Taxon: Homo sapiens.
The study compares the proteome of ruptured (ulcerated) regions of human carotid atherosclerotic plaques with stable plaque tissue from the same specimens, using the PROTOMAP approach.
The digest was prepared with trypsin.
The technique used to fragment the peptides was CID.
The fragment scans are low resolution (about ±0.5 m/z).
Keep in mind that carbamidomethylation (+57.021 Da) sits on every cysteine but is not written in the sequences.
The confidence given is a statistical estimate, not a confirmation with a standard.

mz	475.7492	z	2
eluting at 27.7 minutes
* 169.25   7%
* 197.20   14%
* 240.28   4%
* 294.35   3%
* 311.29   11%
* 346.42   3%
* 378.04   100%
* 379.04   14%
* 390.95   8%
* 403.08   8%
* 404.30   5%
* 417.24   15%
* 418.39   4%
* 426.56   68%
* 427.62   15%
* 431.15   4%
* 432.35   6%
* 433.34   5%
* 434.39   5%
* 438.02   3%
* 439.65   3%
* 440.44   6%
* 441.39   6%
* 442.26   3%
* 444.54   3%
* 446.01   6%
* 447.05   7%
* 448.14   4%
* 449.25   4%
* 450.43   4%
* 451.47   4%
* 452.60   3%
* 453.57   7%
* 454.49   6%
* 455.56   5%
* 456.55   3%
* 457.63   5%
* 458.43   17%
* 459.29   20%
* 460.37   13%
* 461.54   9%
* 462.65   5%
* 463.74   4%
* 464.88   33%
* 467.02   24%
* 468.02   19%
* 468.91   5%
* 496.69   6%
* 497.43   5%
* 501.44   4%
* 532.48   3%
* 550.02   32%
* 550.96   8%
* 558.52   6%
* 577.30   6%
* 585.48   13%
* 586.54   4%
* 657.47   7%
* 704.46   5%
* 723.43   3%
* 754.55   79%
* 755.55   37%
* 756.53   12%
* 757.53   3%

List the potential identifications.
VPPPCAPGR
ID confidence: very likely, 85%
Competing matches: n/a

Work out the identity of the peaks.
y7 at 754.55 | y7++ at 378.04 | y8++ +P at 426.56 | b2 +VP at 197.20 | b4 +PP at 390.95 | y7 13C at 755.55

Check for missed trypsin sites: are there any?
None.

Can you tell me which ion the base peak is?
The peak at m/z 378.04 is the ion y7++, which here means the last 7 residues (PPCAPGR), charge 2+.